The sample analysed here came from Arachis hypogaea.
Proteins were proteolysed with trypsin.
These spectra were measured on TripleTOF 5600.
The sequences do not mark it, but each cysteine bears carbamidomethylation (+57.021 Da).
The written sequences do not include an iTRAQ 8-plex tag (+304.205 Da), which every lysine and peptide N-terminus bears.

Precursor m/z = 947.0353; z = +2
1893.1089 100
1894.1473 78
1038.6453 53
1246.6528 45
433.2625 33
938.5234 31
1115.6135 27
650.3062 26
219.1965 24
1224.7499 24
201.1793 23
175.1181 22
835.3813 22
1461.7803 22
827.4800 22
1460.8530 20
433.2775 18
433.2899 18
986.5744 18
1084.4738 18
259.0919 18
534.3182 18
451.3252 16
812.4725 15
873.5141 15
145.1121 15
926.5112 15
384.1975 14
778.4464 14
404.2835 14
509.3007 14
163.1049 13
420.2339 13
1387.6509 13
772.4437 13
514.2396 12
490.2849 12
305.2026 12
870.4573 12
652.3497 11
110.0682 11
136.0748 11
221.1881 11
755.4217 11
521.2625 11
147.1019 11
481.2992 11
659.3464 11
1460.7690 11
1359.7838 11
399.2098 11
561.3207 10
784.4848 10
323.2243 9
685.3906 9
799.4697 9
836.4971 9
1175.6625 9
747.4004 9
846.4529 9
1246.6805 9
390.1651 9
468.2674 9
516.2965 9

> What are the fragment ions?
175.1181 (y1 +R); 659.3464 (y5); 772.4437 (y6 +L); 986.5744 (y8 +LT); 1115.6135 (y9 +E); 1246.6528 (y10 +M); 1460.7690 (y12 +TL); 433.2775 (b1 +Q); 534.3182 (b2 +T); 778.4464 (b4 +LM); 938.5234 (prec-NH3++)

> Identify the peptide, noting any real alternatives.
QTLMELTLNEQLR, probability 0.99

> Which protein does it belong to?
Eukaryotic translation initiation factor 3 subunit A (Ahy_B06g081995, A0A444YMJ1), residues 661 to 673.

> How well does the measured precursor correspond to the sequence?
Calculated m/z 947.0245 implies an error of +11.4 ppm.

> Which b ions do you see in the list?
b1, b2 and b4.